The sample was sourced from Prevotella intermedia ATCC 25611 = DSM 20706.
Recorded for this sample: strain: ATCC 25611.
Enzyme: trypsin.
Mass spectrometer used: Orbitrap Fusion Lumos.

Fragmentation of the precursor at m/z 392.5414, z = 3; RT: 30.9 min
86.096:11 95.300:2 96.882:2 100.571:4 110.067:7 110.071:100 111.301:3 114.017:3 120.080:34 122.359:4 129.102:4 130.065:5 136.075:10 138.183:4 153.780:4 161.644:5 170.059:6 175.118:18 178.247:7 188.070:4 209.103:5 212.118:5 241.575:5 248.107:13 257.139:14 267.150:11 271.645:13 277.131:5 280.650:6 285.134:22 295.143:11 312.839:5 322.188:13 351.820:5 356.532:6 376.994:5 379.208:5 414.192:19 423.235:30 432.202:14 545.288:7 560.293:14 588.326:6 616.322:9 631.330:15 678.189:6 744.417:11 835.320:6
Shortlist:
1. HFFLAHTFR (0.99)
Modifications: none
Chemical formula: C58H78N16O11
Backbone bonds with an ion: 7 of 8
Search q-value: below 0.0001
Measured neutral mass: 1174.602 Da
Order taken from the database: H1-F2
Interpreted peaks:
| m/z | ion |
|---|---|
| 110.071 | immonium H |
| 120.080 | immonium F |
| 423.235 | y3 |
| 285.134 | b2 |
| 414.192 | b3-H2O |
| 175.118 | y1 |
| 631.330 | y5 |
| 560.293 | y4 |
| 432.202 | b3 |
| 257.139 | a2 |
| 322.188 | y2 |
| 271.645 | y4-H2O(2+) |
| 744.417 | y6 |
| 295.143 | FF internal |
| 267.150 | FF-CO internal |
| 86.096 | immonium L/I |
| 616.322 | b5 |
| 545.288 | b4 |
| 588.326 | a5 |
| 280.650 | y4(2+) |
| 209.103 | AH internal |
| 212.118 | y3(2+) |